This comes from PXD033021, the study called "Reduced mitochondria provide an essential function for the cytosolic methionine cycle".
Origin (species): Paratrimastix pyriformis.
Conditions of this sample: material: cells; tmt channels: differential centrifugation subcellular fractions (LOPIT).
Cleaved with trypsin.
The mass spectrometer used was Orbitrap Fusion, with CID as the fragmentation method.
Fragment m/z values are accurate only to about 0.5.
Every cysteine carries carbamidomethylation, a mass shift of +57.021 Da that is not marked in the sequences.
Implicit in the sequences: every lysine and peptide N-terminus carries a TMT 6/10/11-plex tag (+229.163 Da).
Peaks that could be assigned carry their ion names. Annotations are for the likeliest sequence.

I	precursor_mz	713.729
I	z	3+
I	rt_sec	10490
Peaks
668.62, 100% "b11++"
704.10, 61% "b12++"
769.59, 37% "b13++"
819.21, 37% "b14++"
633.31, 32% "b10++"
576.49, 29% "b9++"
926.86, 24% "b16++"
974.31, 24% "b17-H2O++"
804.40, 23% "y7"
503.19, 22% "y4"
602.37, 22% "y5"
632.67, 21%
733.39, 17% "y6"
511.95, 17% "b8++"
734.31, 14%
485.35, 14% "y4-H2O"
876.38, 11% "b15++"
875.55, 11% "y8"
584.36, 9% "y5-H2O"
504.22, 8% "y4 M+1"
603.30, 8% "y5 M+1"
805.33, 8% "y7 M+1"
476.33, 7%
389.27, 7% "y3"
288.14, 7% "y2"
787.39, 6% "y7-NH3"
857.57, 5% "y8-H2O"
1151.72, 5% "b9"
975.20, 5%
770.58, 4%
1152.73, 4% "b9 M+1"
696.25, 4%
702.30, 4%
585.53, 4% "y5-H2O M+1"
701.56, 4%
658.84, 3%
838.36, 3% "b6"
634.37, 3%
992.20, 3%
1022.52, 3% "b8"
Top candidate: PLADPDLAEIAAMVNTLR
Confidence: confident, 99%
Modified residues: only the fixed ones; Monoisotopic mass: 2138.1608 Da; Explained intensity: 88%; Backbone bonds with an ion: 10 of 17; Precursor neutral mass: 2138.165 Da